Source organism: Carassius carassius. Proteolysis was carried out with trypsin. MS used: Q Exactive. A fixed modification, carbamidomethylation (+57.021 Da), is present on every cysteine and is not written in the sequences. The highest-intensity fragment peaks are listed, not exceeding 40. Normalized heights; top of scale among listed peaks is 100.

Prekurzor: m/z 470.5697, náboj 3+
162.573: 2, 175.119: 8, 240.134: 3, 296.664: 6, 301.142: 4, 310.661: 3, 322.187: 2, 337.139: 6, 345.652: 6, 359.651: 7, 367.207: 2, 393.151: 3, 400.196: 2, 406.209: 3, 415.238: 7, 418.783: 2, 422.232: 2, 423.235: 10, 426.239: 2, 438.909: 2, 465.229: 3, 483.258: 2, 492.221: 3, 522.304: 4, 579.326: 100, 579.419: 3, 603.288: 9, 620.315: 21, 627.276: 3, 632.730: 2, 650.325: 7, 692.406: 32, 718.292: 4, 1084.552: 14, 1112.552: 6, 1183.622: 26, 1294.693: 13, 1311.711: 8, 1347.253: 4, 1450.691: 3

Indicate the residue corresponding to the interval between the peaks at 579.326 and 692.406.
They sit 113.080 apart, and that matches leucine or isoleucine (L/I) (residue mass 113.084).

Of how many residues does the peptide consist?
Length: 12 residues.

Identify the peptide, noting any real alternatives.
KVS[+79.9663]GEHLGVTFR
Confidence: confident, 99%

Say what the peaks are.
175.119: y1; 310.661: b6-H3PO4(2+); 322.187: y2; 359.651: b6(2+); 367.207: b7-H3PO4(2+); 406.209: y3-NH3; 415.238: y7(2+); 423.235: y3; 483.258: b5-H3PO4; 522.304: y4; 579.326: y5; 620.315: b6-H3PO4; 692.406: y6; 718.292: b6; 1084.552: y10-H3PO4; 1183.622: y11-H3PO4

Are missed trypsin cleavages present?
1: after K1.